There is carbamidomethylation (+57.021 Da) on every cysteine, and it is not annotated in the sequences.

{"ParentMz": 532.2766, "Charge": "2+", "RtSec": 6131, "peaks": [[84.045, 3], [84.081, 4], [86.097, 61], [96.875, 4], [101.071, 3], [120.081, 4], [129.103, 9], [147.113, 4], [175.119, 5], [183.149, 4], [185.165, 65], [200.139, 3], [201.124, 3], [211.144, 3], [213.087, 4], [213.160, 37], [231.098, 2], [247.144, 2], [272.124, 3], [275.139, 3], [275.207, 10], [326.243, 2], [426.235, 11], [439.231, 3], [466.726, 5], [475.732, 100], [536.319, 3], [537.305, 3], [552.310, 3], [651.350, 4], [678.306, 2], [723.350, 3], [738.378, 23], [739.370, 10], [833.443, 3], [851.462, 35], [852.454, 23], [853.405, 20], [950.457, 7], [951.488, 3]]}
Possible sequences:
1. IPN[Deamidated]GELYTR (prob. 99%)
Mods: deamidation on N3
Elemental formula: C47H74N12O16
Intensity explained: 48%
Order taken from the database: G4-E5, Y7-T8
Peak assignments: 84.05 is immonium E-H2O, 86.10 is immonium L/I, 175.12 is y1, 183.15 is a2, 211.14 is b2, 213.09 is int(PN[Deamidated]), 439.23 is y3, 466.73 is y8-H2O(2+), 475.73 is y8(2+), 552.31 is y4, 738.38 is y6, 853.41 is y7, 950.46 is y8

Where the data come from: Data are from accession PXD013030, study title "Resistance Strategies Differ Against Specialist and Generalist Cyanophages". Sample details: organism: Synechococcus; treatment: cyanophage infection. The peptides come from proteins digested with trypsin. The spectra come from Q Exactive, and fragmentation was by HCD.